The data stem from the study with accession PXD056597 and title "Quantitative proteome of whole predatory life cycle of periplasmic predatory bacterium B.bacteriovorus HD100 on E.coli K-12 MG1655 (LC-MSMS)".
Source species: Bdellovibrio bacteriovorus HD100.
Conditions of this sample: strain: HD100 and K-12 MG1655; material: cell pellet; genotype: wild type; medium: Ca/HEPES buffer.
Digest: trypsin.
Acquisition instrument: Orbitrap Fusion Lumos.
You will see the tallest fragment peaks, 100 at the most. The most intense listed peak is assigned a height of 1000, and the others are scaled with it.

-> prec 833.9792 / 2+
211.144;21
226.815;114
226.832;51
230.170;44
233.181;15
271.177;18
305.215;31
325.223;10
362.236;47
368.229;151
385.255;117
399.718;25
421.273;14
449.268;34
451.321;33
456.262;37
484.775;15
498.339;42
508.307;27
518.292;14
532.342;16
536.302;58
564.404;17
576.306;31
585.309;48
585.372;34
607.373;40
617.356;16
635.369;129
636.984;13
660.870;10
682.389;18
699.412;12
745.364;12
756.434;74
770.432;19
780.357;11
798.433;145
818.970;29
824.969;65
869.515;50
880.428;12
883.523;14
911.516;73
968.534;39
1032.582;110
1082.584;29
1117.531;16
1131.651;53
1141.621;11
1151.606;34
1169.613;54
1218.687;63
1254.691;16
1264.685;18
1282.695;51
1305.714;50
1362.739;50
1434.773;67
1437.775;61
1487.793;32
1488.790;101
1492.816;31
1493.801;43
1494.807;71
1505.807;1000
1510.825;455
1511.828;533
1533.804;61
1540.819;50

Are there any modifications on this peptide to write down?
Yes. What should be reported: a TMTpro tag on the N-terminus.

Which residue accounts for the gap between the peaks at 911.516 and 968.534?
Gap of 57.018 observed, consistent with residue mass 57.021 for glycine (G).

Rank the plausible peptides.
#1 (+304.21)-GSSVYLGNSLPIR (firm)

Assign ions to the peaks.
271.177 -> y2-17 | 305.215 -> intact tag | 362.236 -> b1 | 368.229 -> y3-17 | 385.255 -> y3 | 421.273 -> a2 | 449.268 -> b2 | 498.339 -> y4 | 508.307 -> a3 | 518.292 -> b3-18 | 536.302 -> b3 | 585.372 -> y5 | 607.373 -> a4 | 617.356 -> b4-18 | 635.369 -> b4 | 682.389 -> y6-17 | 699.412 -> y6 | 756.434 -> y7 | 770.432 -> a5 | 798.433 -> b5 | 824.969 -> prec-18^2 | 869.515 -> y8 | 883.523 -> a6 | 911.516 -> b6 | 968.534 -> b7 | 1032.582 -> y9 | 1082.584 -> b8 | 1131.651 -> y10 | 1141.621 -> a9 | 1151.606 -> b9-18 | 1169.613 -> b9 | 1218.687 -> y11 | 1264.685 -> b10-18 | 1282.695 -> b10 | 1305.714 -> y12 | 1492.816 -> b12

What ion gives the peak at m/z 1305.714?
Identity of m/z 1305.714: y12 - the last 12 residues (SSVYLGNSLPIR), charge 1+.

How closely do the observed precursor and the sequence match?
Error in ppm: +3.8 (calculated m/z 833.9760).

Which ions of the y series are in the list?
y3, y4, y5, y6, y7, y8, y9, y10, y11 and y12.